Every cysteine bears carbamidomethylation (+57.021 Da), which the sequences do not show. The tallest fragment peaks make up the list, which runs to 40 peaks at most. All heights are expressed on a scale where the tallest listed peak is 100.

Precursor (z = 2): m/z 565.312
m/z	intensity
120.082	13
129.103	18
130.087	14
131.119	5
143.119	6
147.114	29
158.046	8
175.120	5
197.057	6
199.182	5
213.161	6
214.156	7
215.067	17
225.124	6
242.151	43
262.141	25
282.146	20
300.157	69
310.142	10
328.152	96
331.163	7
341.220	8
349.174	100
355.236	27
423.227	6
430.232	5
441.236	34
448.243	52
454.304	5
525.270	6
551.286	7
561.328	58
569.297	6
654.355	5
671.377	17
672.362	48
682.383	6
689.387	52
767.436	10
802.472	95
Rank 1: [Formyl]-EGLLQLVSDK (confidence 90%)
Elemental formula: C49H84N12O18; Intensity explained: 92%; Cleavages seen: 9 of 9; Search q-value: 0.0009; Neutral mass: 1128.609 Da
Assignments:
| m/z | ion |
|---|---|
| 129.103 | y1-H2O |
| 130.087 | y1-NH3 |
| 147.114 | y1 |
| 158.046 | b1 |
| 197.057 | b2-H2O |
| 213.161 | int. LV |
| 214.156 | int. LQ-CO |
| 215.067 | b2 |
| 242.151 | int. LQ |
| 262.141 | y2 |
| 300.157 | a3 |
| 310.142 | b3-H2O |
| 328.152 | b3 |
| 331.163 | y3-H2O |
| 341.220 | int. QLV |
| 349.174 | y3 |
| 355.236 | int. LLQ |
| 423.227 | b4-H2O |
| 430.232 | y4-H2O |
| 441.236 | b4 |
| 448.243 | y4 |
| 454.304 | int. LQLV |
| 551.286 | b5-H2O |
| 561.328 | y5 |
| 569.297 | b5 |
| 671.377 | y6-H2O |
| 672.362 | y6-NH3 |
| 682.383 | b6 |
| 689.387 | y6 |
| 802.472 | y7 |

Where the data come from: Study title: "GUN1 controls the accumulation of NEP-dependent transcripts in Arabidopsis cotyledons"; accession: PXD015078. The biological material was derived from Arabidopsis thaliana. Sample conditions: strain: Col-0; genotype: wild type; material: seedlings (cotyledons); treatment: lincomycin; time: 6 days after sowing; extract: soluble protein fraction. The protease used was trypsin. Acquisition instrument: Q Exactive.